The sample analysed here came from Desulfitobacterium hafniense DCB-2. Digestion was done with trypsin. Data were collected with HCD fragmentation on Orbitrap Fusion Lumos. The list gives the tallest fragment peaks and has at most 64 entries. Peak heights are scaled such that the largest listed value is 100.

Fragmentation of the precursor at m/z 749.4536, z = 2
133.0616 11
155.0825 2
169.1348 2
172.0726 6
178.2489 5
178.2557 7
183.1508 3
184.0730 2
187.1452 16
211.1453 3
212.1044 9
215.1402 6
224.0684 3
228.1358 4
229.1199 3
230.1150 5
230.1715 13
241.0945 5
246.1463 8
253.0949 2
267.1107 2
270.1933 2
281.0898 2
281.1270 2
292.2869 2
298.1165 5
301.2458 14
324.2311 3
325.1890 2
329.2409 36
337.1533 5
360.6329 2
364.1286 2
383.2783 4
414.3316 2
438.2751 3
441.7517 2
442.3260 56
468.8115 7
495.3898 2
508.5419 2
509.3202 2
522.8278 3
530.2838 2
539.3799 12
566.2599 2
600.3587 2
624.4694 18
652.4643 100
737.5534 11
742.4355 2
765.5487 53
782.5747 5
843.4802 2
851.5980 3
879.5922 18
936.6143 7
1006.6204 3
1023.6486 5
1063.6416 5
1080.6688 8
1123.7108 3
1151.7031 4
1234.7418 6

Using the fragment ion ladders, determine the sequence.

Charge 2+ and m/z 749.4536 put the neutral mass of the precursor at 1496.893 Da.

b ions, from the N-terminus, starting at a proton (1.007):
b1 329.2409: +328.2336 = V with the terminal +229.16
b2 442.3260: +113.0851 = L/I
b3 539.3799: +97.0539 = P
b4 652.4643: +113.0844 = L/I
b5 765.5487: +113.0844 = L/I
b6 879.5922: +114.0435 = N
b7 936.6143: +57.0221 = G
b8 1023.6486: +87.0343 = S
b9 1080.6688: +57.0202 = G
b10 1151.7031: +71.0343 = A
Subtract the last b ion from the whole peptide (MH+, less water): 328.19 = a stretch of undetermined residues

Reading, N- to C-terminus: [+229.1629]-VLPLLNGSGA{328.19} (unresolved stretches are given as masses). Read L as L or I.

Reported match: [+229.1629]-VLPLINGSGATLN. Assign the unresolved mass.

328.19 = TLN (calculated 328.175)
The whole peptide comes to 1496.877 Da, against 1496.893 measured.

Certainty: confident, 99%
Ion assignments: 133.0616 [y1], 172.0726 [int NG], 183.1508 [int LP-28], 187.1452 [int TL-28], 211.1453 [int LP], 212.1044 [int GAT-18], 215.1402 [int TL], 228.1358 [y2-18], 229.1199 [y2-17], 230.1150 [int GAT], 230.1715 [whole tag], 246.1463 [y2], 301.2458 [a1], 324.2311 [int LPL], 329.2409 [b1], 414.3316 [a2], 438.2751 [int PLIN], 442.3260 [b2], 539.3799 [b3], 624.4694 [a4], 652.4643 [b4], 737.5534 [a5], 765.5487 [b5], 851.5980 [a6], 879.5922 [b6], 936.6143 [b7], 1006.6204 [b8-17], 1023.6486 [b8], 1063.6416 [b9-17], 1080.6688 [b9], 1123.7108 [a10], 1151.7031 [b10], 1234.7418 [b11-18]